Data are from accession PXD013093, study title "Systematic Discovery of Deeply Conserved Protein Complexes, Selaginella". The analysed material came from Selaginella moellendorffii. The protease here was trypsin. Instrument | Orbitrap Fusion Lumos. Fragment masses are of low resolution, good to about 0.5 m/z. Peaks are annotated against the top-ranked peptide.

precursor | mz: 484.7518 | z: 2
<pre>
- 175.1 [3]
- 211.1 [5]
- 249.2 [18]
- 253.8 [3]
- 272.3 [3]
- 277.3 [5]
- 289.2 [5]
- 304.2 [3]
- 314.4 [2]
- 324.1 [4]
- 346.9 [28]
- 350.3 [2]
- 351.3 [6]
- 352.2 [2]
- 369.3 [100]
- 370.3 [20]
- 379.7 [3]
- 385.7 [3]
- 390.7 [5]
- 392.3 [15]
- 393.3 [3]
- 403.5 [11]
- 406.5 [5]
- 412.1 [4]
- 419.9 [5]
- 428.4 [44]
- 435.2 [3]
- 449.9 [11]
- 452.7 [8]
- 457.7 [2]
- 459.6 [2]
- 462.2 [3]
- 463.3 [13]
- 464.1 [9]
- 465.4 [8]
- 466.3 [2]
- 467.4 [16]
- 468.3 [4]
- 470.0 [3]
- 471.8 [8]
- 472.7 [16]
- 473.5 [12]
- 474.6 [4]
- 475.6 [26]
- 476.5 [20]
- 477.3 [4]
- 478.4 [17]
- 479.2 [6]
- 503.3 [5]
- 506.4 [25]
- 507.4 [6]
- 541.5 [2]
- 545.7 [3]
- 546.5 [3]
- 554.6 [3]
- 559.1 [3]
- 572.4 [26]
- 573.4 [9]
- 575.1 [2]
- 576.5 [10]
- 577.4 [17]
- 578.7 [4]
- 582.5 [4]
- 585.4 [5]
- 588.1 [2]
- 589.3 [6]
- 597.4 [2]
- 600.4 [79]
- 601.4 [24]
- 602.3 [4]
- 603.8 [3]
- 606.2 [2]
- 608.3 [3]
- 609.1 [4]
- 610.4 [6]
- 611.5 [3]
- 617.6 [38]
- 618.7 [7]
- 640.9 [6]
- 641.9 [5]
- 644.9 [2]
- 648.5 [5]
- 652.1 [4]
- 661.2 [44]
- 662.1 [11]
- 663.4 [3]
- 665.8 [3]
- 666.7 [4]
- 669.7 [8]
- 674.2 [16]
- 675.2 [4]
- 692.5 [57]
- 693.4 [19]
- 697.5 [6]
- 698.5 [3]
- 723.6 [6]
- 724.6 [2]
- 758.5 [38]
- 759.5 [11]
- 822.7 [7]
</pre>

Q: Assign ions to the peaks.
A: y3 (369.3), b5 (600.4), y6 (692.5), y6++ (346.9), a5 (572.4), y4 (506.4), b5 13C (601.4), y3 13C (370.3), y6 13C (693.4), a2 (249.2), y5 (577.4), b3 (392.3), b4 (463.3), y7++ (403.5), y3-H2O (351.3), b6 (697.5), y4 13C (507.4), b2 (277.3), b3 13C (393.3), y2 (272.3), y1 (175.1), b6 13C (698.5)

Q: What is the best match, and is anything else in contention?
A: YLDAHPPR
Probability: 0.99

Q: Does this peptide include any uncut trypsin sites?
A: There are none.

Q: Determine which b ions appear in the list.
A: b2, b3, b4, b5 and b6.